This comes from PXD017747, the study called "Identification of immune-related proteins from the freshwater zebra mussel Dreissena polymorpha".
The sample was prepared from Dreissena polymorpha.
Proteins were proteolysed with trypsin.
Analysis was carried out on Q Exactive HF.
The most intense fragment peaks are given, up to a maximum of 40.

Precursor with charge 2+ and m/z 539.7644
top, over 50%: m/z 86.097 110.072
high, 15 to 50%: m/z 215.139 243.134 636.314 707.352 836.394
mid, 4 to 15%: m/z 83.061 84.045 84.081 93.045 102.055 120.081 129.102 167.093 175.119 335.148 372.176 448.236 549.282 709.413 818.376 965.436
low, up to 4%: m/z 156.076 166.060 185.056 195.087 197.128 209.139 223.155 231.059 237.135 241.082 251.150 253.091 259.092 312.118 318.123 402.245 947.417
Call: LEEK(carb)NM(ox)QK (prob. 0.35)
Fragment annotation: 86.10 = immonium L/I; 215.14 = a2; 836.39 = y6; 243.13 = b2; 707.35 = y5; 102.06 = immonium E; 965.44 = y7; 129.10 = y1-18; 84.08 = immonium K-17; 84.05 = immonium E-18; 818.38 = y6-18; 372.18 = b3; 947.42 = y7-18; 259.09 = int EE; 241.08 = int EE-18